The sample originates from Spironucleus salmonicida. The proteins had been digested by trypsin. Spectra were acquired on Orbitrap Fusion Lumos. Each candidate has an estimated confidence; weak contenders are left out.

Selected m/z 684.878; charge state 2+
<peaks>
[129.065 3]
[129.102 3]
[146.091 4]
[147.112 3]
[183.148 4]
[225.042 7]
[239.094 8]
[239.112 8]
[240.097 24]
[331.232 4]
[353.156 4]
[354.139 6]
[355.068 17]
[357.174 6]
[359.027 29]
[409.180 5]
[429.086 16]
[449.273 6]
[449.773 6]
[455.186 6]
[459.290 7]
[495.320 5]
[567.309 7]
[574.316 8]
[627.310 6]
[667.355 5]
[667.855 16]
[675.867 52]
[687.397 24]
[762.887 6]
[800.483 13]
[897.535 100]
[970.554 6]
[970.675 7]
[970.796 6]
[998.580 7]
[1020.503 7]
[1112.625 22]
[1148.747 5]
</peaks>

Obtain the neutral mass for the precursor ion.
Neutral mass: 1367.741 Da; formula: (m/z − 1.00728) × 2.

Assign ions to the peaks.
y1-H2O at 129.102, y1 at 147.112, b2-H2O at 239.112, b2-NH3 at 240.097, y3 at 331.232, b3-H2O at 353.156, b3-NH3 at 354.139, internal-LDQ at 357.174, y8++ at 449.273, y8++ 13C at 449.773, b4-NH3 at 455.186, y4 at 459.290, internal-PILDQ at 567.309, y5 at 574.316, prec-H2O++ at 675.867, y6 at 687.397, y7 at 800.483, y8 at 897.535, y9 at 998.580, b9-H2O at 1020.503, y10 at 1112.625

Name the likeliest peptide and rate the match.
QQNTPILDQLAK
Chance of being right: 99%